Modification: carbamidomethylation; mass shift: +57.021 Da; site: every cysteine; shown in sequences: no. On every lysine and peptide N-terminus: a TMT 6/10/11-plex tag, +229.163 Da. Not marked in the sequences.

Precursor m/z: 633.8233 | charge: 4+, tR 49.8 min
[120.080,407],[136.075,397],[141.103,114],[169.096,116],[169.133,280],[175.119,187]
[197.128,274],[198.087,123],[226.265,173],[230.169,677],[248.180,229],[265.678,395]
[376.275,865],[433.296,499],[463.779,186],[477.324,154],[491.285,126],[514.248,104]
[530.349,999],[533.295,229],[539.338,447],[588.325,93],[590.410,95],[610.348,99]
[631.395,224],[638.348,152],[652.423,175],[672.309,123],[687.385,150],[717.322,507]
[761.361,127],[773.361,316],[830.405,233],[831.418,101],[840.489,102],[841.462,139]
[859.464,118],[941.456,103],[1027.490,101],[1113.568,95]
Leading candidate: GAEDDLNTVAAGTM[Oxidation]TGMLYK
Posterior probability: 75%
Lower-ranked matches: GAEDDLNTVAAGTMTGM[Oxidation]LYK 15%
Measured neutral mass: 2531.264 Da
Annotation (best match):
- 376.275: y1
- 230.169: whole tag
- 717.322: b5
- 539.338: y2
- 136.075: imm Y
- 830.405: b6
- 652.423: y3
- 840.489: y5
- 1027.490: b8-H2O

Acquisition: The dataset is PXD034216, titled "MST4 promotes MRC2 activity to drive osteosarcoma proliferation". The specimen is from Homo sapiens. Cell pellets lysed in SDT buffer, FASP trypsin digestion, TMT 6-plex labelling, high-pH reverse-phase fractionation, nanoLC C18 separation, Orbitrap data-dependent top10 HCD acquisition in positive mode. Sample conditions: strain: SaOS-2; material: osteosarcoma cells; tmt mix: MST4 overexpression and empty vector control, three replicates each. Peptides were generated by digestion with trypsin. Fragmentation: HCD; instrument: Orbitrap Fusion.